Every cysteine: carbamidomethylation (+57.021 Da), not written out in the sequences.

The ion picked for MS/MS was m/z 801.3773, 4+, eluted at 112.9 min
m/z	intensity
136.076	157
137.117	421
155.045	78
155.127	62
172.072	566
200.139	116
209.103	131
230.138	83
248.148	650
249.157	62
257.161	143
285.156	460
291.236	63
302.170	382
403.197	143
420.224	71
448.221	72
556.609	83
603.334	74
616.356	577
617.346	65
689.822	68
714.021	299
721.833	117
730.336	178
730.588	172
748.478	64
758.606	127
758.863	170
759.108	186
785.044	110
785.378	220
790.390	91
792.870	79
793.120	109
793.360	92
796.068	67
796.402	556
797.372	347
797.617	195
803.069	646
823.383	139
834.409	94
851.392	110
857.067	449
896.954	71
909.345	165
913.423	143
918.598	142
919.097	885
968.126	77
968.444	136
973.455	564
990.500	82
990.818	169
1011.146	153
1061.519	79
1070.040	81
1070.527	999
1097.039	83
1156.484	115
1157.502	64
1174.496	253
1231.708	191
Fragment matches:
919.10 y22^3
172.07 b2
973.46 y23^3
285.16 b3
857.07 y21^3
302.17 y5^2
785.38 b19^3
759.11 y24^4 M+2
730.34 y23^4
730.59 y23^4 M+1
758.86 y24^4 M+1
136.08 imm(Y)
1011.15 y24^3
257.16 a3
823.38 y20^3
758.61 y24^4
721.83 y12^2
785.04 y19^3
834.41 y14^2
556.61 y14^3
155.05 b2-NH3
603.33 y5
448.22 b4
420.22 a4
Peptide candidates:
  GNLYWTDWNRDNPKIETSYMDGTNRR, good, 90%
PTMs: none
Formula: C138H204N42O45S
Calculated monoisotopic mass: 3201.4686 Da
Explained intensity: 42%
Backbone bonds with an ion: 10 of 25
Protein: Nidogen-1 (NID1, P14543)
Taxon: Homo sapiens
Order not fixed by the main ion series: G1-N2, W8-N12, P13-K14, I15-Y19, M20-D21, G22-R26

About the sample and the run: The specimen is from Homo sapiens. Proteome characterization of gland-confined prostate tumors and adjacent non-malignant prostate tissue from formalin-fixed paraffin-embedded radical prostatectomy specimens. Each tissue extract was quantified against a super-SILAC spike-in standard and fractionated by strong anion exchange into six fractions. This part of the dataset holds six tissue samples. Conditions of this sample: material: FFPE prostate tissue; extract: whole cell protein extract; method: super-SILAC spike-in, SAX fractionation, Q Exactive. Digest: trypsin. Fragmentation technique: HCD.